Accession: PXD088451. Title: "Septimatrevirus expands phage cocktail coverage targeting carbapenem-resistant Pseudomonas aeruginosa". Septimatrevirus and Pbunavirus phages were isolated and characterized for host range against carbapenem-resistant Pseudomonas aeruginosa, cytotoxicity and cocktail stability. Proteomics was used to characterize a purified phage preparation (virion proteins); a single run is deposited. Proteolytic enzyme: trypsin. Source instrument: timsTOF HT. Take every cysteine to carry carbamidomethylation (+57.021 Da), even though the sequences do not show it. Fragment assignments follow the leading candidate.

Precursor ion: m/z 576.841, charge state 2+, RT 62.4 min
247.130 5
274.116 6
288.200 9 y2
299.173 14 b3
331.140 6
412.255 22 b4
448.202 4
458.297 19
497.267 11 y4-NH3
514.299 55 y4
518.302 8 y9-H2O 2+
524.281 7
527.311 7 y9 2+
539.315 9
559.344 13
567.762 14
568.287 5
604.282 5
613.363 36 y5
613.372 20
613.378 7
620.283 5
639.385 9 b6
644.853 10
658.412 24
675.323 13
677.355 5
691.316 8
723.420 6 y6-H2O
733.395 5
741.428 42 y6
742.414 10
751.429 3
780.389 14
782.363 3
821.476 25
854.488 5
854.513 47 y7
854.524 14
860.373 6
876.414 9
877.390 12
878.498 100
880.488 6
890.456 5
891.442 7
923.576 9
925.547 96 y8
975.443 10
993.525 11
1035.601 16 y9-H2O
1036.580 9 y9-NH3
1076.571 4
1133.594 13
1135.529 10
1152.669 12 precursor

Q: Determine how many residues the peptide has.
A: 10 residues.

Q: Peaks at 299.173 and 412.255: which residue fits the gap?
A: The separation is 113.082, consistent with leucine or isoleucine (L/I) at residue mass 113.084.

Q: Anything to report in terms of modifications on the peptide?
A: No modifications to list.

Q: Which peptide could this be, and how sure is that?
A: VQALQVPELR (99%)

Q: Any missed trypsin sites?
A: None present.

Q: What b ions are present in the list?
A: b3, b4 and b6.

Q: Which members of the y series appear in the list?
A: y2, y4, y5, y6, y7, y8 and y9.